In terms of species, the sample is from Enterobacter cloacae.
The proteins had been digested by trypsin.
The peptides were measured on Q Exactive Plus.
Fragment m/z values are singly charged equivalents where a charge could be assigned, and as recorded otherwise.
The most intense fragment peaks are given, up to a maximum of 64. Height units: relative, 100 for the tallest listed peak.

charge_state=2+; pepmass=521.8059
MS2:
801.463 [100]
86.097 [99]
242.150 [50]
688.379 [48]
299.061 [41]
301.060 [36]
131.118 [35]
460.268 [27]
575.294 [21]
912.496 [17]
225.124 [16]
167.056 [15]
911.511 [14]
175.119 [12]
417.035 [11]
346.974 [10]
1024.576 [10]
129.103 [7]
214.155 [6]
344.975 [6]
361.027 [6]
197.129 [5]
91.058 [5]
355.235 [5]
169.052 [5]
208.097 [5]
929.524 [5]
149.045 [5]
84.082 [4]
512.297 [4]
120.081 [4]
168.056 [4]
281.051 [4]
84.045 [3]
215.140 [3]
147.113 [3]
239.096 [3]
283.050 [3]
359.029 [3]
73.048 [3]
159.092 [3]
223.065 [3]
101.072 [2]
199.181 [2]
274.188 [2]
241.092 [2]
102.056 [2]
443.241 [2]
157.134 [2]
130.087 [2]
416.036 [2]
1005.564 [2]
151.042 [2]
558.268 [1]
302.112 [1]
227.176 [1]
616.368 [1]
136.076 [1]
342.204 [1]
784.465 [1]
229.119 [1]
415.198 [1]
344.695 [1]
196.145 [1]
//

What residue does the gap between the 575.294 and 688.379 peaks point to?
Subtraction gives 113.085, which matches the residue mass of leucine or isoleucine (L/I) (113.084).

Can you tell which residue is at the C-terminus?
Arginine, written R.

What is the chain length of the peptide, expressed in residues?
It contains 8 residues.

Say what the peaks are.
175.119: y1 +R, 274.188: y2 +V, 460.268: y3 +W, 575.294: y4 +D, 688.379: y5 +I, 344.695: y5^2+, 801.463: y6 +I, 929.524: y7 +Q, 242.150: b2 +LQ, 355.235: b3 +I, 443.241: y3-17, 558.268: y4-17, 911.511: y7-18, 912.496: y7-17, 225.124: b2-17, 214.155: a2, 199.181: internal-II-28, 227.176: internal-II, 229.119: internal-ID, 302.112: internal-DW, 342.204: internal-IID, 415.198: internal-IDW, 84.045: imm. Q-17, 86.097: imm. L/I, 101.072: imm. Q, 159.092: imm. W

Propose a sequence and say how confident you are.
  LQIIDWVR [0.99]

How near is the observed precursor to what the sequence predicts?
m/z calculated: 521.8058. Resulting error: +0.1 ppm.

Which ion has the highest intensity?
That's y6 at m/z 801.463, in other words the last 6 residues (IIDWVR), charge 1+.

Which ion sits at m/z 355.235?
At m/z 355.235: b3, corresponding to the first 3 residues (LQI), charge 1+.